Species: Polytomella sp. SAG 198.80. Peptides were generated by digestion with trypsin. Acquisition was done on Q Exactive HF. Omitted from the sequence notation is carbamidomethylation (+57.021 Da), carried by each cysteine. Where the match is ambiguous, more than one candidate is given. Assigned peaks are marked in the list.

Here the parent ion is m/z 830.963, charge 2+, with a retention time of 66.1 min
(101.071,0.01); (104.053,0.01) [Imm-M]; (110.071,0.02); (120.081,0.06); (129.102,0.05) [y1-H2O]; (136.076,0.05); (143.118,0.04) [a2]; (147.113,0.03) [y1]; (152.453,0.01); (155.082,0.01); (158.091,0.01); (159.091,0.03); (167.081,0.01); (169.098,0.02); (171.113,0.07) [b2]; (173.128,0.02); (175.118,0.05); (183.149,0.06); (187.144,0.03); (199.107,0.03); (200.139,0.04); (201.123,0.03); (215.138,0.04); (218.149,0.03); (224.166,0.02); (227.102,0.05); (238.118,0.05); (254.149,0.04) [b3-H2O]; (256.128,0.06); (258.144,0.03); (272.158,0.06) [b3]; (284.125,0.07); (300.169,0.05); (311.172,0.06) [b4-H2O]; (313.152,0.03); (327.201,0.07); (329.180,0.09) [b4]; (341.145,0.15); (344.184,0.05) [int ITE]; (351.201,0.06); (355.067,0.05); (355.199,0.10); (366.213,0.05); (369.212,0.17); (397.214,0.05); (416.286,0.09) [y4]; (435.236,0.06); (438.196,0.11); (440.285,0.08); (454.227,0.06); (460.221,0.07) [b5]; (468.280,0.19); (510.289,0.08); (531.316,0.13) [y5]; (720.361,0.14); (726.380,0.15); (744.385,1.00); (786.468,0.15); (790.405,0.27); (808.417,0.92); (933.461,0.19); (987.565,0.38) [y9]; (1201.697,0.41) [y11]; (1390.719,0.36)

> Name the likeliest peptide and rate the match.
GLTGMTITELIDAVVK
Conf.: 99%
Close rivals: none close